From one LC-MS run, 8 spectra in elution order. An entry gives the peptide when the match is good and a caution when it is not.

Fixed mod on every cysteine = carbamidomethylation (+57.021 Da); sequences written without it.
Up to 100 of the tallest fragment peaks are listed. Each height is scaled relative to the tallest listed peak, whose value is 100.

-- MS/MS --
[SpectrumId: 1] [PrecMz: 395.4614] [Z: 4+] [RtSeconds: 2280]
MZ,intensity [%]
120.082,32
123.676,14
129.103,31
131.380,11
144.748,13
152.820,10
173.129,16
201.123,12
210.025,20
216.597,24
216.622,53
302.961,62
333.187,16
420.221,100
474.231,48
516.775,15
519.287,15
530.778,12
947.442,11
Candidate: KQKEGNFDIVSGTR
Posterior probability: 0.90
Chemical formula: C67H111N21O23; Protein match: Dolichol-phosphate mannosyltransferase subunit 1 (DPM1, O60762); Protein's organism: Homo sapiens; Neutral mass: 1577.816 Da; Residues the ladder does not order: K1-D8, G12-R14
Identified fragments:
  333.187 y3+
  420.221 y4+
  519.287 y5+
  947.442 b8+
  474.231 b8++
  530.778 b9++
  120.082 Imm-F

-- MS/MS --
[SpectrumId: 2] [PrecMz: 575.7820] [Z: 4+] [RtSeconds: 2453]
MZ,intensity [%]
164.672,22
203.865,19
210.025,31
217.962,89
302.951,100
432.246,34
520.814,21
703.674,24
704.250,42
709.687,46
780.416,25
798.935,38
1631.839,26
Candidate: [Acetyl]-MDDKGDPSNEEAPKAIKPTSK
Posterior probability: 0.50
Other candidates: MDDK[Acetyl]GDPSNEEAPKAIKPTSK (confidence 0.05); something else (confidence 0.45)
The doubt is over which residue is modified.
Neutral mass: 2299.099 Da
Identified fragments for the leading candidate:
  432.246 y4+
  798.935 y15++
  709.687 y20+++
  704.250 b6+

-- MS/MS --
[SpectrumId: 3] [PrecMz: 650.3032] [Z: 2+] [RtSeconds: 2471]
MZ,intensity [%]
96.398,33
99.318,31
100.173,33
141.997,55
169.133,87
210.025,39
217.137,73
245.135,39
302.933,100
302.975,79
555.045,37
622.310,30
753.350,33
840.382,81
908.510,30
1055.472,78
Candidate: LMSQSMSSVSSR
Posterior probability: 0.90
Chemical formula: C50H90N16O20S2; Protein match: RB1-inducible coiled-coil protein 1 (RB1CC1, Q8TDY2); Protein's organism: Homo sapiens; Neutral mass: 1298.592 Da; Residues the ladder does not order: L1-M2, S3-Q4, S7-R12
Identified fragments:
  622.310 y6+
  753.350 y7+
  840.382 y8+
  1055.472 y10+
  217.137 a2+

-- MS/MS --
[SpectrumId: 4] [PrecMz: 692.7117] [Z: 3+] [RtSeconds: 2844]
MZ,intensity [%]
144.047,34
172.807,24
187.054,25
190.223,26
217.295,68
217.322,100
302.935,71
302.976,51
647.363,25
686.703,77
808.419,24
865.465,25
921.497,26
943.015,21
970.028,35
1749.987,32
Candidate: HPLLSSGGPQSPLRGSTGSLK
Posterior probability: 0.60
Other candidates: something else (confidence 0.40)
Neutral mass: 2075.113 Da
Identified fragments:
  808.419 y17++
  921.497 y19++
  970.028 y20++
  865.465 b18++
  686.703 parent-H2O+++

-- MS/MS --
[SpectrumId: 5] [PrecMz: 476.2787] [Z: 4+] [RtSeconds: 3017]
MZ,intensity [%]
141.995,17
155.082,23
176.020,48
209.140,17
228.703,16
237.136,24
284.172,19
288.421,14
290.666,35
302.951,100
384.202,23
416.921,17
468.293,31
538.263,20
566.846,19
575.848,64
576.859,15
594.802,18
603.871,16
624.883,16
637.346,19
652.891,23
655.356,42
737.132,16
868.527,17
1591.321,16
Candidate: HVFLTGPPGVGKTTLIHK
Posterior probability: 0.90
Chemical formula: C89H144N24O22; Protein match: Cancer-related nucleoside-triphosphatase (NTPCR, Q9BSD7); Protein's organism: Homo sapiens; Neutral mass: 1901.086 Da; Residues the ladder does not order: H1-V2, L4-T5, P8-I16, H17-K18
Identified fragments:
  284.172 y2+
  575.848 y11++
  652.891 y13++
  237.136 b2+
  384.202 b3+
  655.356 b6+
  566.846 y11-H2O++
  290.666 b5-H2O++
  637.346 b6-H2O+
  209.140 a2+
  155.082 int. GP

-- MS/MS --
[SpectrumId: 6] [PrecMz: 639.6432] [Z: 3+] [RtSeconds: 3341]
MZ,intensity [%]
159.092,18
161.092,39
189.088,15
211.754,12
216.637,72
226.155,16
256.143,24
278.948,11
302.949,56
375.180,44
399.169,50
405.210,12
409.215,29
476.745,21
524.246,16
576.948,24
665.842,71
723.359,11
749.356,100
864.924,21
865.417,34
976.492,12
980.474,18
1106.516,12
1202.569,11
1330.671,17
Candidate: TSPWDPKENLPQDYAR
Posterior probability: 0.90
Chemical formula: C85H125N23O28; Protein match: Pre-rRNA-processing protein TSR1 homolog (TSR1, Q2NL82); Protein's organism: Homo sapiens; Neutral mass: 1915.908 Da; Residues the ladder does not order: T1-S2, P3-W4, P6-E8, N9-L10, P11-Q12, Y14-R16
Identified fragments:
  409.215 y3+
  524.246 y4+
  749.356 y6+
  375.180 y6++
  976.492 y8+
  1330.671 y11+
  665.842 y11++
  723.359 y12++
  864.924 y14++
  576.948 y14+++
  189.088 b2+
  161.092 a2+
  226.155 int. PK
  399.169 int. PWD
  159.092 Imm-W

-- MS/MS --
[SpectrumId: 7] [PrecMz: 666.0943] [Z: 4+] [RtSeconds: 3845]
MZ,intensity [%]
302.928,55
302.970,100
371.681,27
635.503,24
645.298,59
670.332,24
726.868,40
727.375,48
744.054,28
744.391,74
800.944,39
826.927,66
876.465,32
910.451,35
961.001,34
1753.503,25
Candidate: VRMEEPPAVSLLQDWSRHPQGTK
Posterior probability: 0.90
Chemical formula: C116H185N35O35S; Protein match: Spindlin interactor and repressor of chromatin-binding protein (SPINDOC, Q9BUA3); Protein's organism: Homo sapiens; Neutral mass: 2660.348 Da; Residues the ladder does not order: V1-E5, P7-A8, S10-L11, Q13-K23
Identified fragments:
  670.332 y11++
  726.868 y12++
  826.927 y14++
  876.465 y15++
  645.298 b5+
  371.681 b6++
  910.451 b8+
  727.375 y12++ iso1

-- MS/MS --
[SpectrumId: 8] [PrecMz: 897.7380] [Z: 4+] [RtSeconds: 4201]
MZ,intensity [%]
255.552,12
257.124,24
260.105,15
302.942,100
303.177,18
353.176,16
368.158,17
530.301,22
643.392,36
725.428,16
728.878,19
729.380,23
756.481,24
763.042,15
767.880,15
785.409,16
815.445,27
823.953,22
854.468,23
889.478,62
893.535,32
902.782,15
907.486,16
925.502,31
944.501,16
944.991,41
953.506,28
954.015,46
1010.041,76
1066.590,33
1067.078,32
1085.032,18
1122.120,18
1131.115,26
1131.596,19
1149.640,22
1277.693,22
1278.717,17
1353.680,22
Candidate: EALGNKQLAFQQQLLQMQQLQQQHLLNLQR
Posterior probability: 0.90
Chemical formula: C156H259N49O46S; Protein match: Forkhead box protein P4 (FOXP4, Q8IVH2); Protein's organism: Homo sapiens; Neutral mass: 3586.923 Da; Residues the ladder does not order: E1-L8, F10-Q13, Q18-L20, N27-L28, Q29-R30
Identified fragments:
  303.177 y2+
  530.301 y4+
  643.392 y5+
  756.481 y6+
  893.535 y7+
  1149.640 y9+
  1277.693 y10+
  823.953 y13++
  889.478 y14++
  953.506 y15++
  1010.041 y16++
  1066.590 y17++
  854.468 b8+
  925.502 b9+
  728.878 b13++
  785.409 b14++
  815.445 y13-NH3++
  944.991 y15-NH3++
  1122.120 y18-NH3++
  353.176 b4-H2O+
  907.486 b9-H2O+
  257.124 int. QQ
  260.105 int. QM
  729.380 b13++ iso1
  954.015 y15++ iso1

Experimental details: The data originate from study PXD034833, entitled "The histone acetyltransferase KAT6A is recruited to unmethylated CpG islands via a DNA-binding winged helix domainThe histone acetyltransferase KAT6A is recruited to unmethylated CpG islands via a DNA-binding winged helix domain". Species of origin: Homo sapiens. Experimental condition: strain: HEK293; material: cells; extract: FLAG immunoprecipitation. Digestion of the proteins employed trypsin. MS instrument: Q Exactive HF | fragmentation: HCD.